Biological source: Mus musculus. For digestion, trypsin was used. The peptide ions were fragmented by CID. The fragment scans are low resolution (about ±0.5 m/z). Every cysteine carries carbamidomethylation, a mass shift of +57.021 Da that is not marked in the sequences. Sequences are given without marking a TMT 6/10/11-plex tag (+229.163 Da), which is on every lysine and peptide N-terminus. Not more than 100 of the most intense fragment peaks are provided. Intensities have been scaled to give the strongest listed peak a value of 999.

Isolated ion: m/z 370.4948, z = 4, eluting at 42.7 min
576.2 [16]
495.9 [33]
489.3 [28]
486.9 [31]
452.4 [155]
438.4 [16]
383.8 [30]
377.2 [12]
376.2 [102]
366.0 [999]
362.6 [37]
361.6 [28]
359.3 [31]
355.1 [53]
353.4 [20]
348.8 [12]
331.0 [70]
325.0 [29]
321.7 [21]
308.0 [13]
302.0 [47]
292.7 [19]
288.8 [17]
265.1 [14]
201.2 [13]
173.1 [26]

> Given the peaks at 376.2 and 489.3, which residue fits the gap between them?
Here the gap is 113.1, a match for leucine or isoleucine (L/I) with its residue mass of 113.1.

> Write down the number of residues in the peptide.
It has 9 residues.

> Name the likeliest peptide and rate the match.
RPAVLHSLK
Certainty: 90%
Competing matches: none close

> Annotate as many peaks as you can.
366.0 = parent-H2O(4+) | 376.2 = y1 | 377.2 = y1 iso1 | 383.8 = b5(2+) | 452.4 = b6(2+) | 489.3 = y2 | 495.9 = b7(2+)

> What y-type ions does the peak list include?
y1 and y2.

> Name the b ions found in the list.
b5, b6 and b7.